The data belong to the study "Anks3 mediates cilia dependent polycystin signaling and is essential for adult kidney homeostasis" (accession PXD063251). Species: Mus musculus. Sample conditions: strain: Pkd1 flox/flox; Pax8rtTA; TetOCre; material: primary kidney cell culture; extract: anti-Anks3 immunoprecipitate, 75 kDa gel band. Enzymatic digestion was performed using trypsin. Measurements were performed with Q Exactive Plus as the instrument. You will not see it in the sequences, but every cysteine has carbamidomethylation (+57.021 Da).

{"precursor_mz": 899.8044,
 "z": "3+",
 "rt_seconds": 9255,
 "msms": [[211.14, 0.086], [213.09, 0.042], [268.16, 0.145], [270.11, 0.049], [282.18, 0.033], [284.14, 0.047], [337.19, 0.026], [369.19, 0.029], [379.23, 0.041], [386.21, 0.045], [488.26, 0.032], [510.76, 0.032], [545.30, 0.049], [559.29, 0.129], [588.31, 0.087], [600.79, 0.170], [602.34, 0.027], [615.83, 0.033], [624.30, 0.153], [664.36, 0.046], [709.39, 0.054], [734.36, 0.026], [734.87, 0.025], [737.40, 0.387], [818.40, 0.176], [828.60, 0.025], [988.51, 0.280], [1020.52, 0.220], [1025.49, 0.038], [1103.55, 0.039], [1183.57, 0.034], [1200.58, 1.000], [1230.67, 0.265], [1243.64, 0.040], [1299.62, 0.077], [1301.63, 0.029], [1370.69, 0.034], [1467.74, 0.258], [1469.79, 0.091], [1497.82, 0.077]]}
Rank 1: SSAQLHLPWPLPAVPDGLTETTPNR (confidence 99%)
Modified residues: none; Formula: C121H189N33O37; Intensity explained: 88%; From protein: Alpha-N-acetylglucosaminidase (Naglu, O88325); Protein positions: 102-126; Observed mass: 2696.391 Da; Specificity: one end was not made by the enzyme; Order not fixed by the main ion series: S1-H6, P8-W9, A13-V14, G17-L18, T19-E20, P23-R25
Peak identities: 386.21 (y3) | 588.31 (y5) | 818.40 (y7) | 988.51 (y9) | 1103.55 (y10) | 1200.58 (y11) | 600.79 (y11++) | 1370.69 (y13) | 1467.74 (y14) | 624.30 (b6) | 737.40 (b7) | 1020.52 (b9) | 510.76 (b9++) | 559.29 (b10++) | 1230.67 (b11) | 615.83 (b11++) | 664.36 (b12++) | 1497.82 (b14) | 369.19 (y3-NH3) | 1183.57 (y11-NH3) | 211.14 (LP internal) | 213.09 (PD internal) | 268.16 (PAV internal) | 270.11 (PDG internal) | 282.18 (LPA internal) | 284.14 (PW internal) | 379.23 (PLPA internal)